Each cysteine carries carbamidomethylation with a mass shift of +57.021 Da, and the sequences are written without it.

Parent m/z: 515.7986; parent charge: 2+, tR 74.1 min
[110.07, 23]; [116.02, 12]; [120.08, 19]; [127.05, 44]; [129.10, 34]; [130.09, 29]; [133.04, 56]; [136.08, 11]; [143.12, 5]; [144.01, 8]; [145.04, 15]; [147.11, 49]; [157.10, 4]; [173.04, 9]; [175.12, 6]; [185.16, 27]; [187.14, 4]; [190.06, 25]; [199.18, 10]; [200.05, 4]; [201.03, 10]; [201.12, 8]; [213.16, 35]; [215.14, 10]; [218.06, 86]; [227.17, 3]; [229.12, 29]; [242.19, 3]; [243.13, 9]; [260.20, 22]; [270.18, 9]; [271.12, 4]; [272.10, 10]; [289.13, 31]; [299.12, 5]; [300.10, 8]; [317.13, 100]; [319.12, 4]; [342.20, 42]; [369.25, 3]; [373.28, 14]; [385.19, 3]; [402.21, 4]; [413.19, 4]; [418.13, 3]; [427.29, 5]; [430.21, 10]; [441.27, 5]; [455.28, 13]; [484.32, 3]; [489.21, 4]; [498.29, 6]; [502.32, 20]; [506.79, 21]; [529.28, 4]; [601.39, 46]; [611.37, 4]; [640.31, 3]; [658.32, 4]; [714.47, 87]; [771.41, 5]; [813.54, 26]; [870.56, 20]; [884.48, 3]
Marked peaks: 147.11 -> y1 +K, 260.20 -> y2 +I, 373.28 -> y3 +L, 502.32 -> y4 +E, 601.39 -> y5 +V, 714.47 -> y6 +I, 813.54 -> y7 +V, 870.56 -> y8 +G, 218.06 -> b2 +CG, 317.13 -> b3 +V, 430.21 -> b4 +I, 529.28 -> b5 +V, 658.32 -> b6 +E, 771.41 -> b7 +L, 884.48 -> b8 +I, 129.10 -> y1-H2O, 130.09 -> y1-NH3, 242.19 -> y2-H2O, 200.05 -> b2-H2O, 299.12 -> b3-H2O, 640.31 -> b6-H2O, 133.04 -> a1, 190.06 -> a2, 289.13 -> a3, 402.21 -> a4, 506.79 -> p-H2O^2, 157.10 -> GV internal, 185.16 -> VI-CO internal, 199.18 -> LI-CO internal, 201.12 -> VE-CO internal, 213.16 -> VI internal, 215.14 -> EL-CO internal, 227.17 -> LI internal, 229.12 -> VE internal, 243.13 -> EL internal, 270.18 -> GVI internal, 342.20 -> IVE internal, 441.27 -> VIVE internal, 455.28 -> IVEL internal
Peptide candidates:
#1 CGVIVELIK	high
Calculated monoisotopic mass: 1029.5893 Da
Share of listed intensity explained: 80%
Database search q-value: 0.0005
From protein: RuvB-like 1 (RUVBL1, Q9Y265)
Cleavage: one end was not made by the enzyme
Order not shown by the fragments: none

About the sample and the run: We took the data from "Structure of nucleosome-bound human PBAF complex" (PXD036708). Species sampled: Homo sapiens. The sample: strain: Expi293F; material: purified recombinant PBAF complex bound to acetylated nucleosome; treatment: DSS cross-linking with ADP-BeF3. The peptides result from digestion with trypsin. The measurements used Q Exactive as the mass spectrometer and HCD for fragmentation.